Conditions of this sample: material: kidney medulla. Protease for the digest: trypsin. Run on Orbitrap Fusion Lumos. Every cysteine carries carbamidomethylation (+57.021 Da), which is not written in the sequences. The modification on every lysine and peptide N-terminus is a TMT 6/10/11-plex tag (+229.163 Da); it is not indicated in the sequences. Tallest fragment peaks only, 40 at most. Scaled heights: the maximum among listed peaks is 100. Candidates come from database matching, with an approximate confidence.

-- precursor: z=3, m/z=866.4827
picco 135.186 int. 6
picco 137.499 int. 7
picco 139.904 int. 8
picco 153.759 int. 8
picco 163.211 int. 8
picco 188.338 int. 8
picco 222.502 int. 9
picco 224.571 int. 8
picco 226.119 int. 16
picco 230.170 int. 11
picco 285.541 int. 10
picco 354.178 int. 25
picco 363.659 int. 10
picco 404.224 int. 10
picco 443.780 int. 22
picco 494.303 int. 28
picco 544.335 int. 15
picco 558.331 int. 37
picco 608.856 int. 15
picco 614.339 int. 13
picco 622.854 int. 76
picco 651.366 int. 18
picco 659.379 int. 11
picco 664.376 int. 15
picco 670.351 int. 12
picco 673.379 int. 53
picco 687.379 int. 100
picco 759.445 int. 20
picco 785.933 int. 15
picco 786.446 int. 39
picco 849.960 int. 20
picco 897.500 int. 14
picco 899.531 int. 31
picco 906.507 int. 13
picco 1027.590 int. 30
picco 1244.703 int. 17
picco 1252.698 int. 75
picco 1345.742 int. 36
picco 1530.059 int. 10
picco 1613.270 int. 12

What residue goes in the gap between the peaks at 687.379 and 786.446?
The residue matching the gap of 99.067 is valine (V), residue mass 99.068.

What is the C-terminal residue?
Arginine, R.

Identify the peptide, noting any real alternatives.
KANNTQETPQQLVPSVASAR
Confidence in the match: 0.99

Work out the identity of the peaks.
internal PQ at 226.12, cleaved tag at 230.17, internal PQQ at 354.18, y4 at 404.22, b4 2+ at 443.78, b5 2+ at 494.30, b6 2+ at 558.33, b7-NH3 2+ at 614.34, b7 2+ at 622.85, b8-H2O 2+ at 664.38, y7-NH3 at 670.35, b8 2+ at 673.38, y7 at 687.38, b10 2+ at 785.93, y8 at 786.45, b11 2+ at 849.96, b12-H2O 2+ at 897.50, y9 at 899.53, b12 2+ at 906.51, y10 at 1027.59, b7 at 1244.70, y12 at 1252.70, b8 at 1345.74